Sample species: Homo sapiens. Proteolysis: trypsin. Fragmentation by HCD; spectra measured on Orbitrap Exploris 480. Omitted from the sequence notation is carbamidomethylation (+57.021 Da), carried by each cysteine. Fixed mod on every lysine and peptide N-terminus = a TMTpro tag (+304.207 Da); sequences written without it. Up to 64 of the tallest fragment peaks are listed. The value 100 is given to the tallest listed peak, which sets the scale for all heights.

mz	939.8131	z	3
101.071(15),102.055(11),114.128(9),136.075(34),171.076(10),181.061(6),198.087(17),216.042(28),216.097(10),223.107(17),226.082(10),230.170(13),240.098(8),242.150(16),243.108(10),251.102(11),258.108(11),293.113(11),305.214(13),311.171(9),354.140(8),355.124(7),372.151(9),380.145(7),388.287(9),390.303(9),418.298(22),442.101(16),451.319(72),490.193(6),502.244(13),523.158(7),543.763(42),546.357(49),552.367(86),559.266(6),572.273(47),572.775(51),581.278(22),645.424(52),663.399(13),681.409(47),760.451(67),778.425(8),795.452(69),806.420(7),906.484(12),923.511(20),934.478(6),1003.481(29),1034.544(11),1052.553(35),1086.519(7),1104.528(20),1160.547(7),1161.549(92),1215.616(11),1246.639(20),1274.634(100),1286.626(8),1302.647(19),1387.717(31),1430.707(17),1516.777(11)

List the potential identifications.
1. LQVDY[Phospho]TGLIQSYEQNETK, probability 99%

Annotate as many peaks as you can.
b8 = 1274.63; b7 = 1161.55; y2 = 552.37; y1 = 451.32; y4 = 795.45; b4 = 760.45; b3 = 645.42; b2 = 546.36; y3 = 681.41; y6 = 1052.55; Y immonium = 136.08; b9 = 1387.72; b5 = 1003.48; Y(ph) immonium = 216.04; b1 = 418.30; a8 = 1246.64; b6 = 1104.53; y5 = 923.51; y8 = 1302.65; SY-CO internal = 223.11; y9 = 1430.71; QS-H2O internal = 198.09; IQ internal = 242.15; Q immonium = 101.07; y3-H2O = 663.40; tag ion = 305.21; y5-NH3 = 906.48; SY internal = 251.10; YE internal = 293.11; y7 = 1215.62; EQ internal = 258.11; E immonium = 102.06; y6-H2O = 1034.54; QN internal = 243.11; QS internal = 216.10; EQN internal = 372.15; a1 = 390.30; y4-NH3 = 778.43; EQ-H2O internal = 240.10; EQN-H2O internal = 354.14; b6-H2O = 1086.52; SYE internal = 380.15

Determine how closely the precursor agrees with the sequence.
Calculated m/z 939.8116 implies an error of +1.6 ppm.

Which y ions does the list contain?
y1, y2, y3, y4, y5, y6, y7, y8 and y9.

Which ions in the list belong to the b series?
b1, b2, b3, b4, b5, b6, b7, b8 and b9.

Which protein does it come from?
Thyroid receptor-interacting protein 11 (TRIP11, Q15643), residues 1263 to 1280.